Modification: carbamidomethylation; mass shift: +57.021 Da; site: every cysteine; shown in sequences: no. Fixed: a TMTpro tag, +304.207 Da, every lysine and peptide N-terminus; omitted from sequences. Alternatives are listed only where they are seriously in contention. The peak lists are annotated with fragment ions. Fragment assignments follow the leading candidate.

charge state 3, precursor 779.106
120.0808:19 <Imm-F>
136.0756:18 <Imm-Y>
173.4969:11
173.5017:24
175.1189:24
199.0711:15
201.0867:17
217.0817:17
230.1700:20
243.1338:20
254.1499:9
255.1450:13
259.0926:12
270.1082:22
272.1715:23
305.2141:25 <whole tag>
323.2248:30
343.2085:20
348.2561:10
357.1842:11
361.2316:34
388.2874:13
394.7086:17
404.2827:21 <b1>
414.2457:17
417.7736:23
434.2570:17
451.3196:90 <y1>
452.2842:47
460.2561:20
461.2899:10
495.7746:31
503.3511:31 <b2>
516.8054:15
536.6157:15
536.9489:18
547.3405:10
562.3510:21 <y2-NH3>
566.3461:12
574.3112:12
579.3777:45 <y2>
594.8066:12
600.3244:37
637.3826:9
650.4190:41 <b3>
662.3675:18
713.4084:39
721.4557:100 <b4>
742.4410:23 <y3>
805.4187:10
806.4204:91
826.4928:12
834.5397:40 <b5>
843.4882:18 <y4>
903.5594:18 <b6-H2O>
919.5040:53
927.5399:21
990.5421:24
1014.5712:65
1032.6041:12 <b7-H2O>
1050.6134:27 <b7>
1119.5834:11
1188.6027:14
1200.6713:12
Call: VVFAISELEEATYQK
Certainty: 99%
PTMs: only the fixed ones | Chemical formula: C95[13C]14H173N19[15N]4O32 | Calculated mass: 2334.2968 Da | Source protein: Ganglioside-induced differentiation-associated-protein 2 (Gdap2, Q66H63) | Location: 203-217 | Species: Rattus norvegicus | Observed mass: 2334.296 Da

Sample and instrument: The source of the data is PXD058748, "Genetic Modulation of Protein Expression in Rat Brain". Species of origin: Rattus norvegicus. Conditions of this sample: material: whole brain. Digested with trypsin. Peptides were fragmented with HCD and the spectra were recorded on Orbitrap Fusion.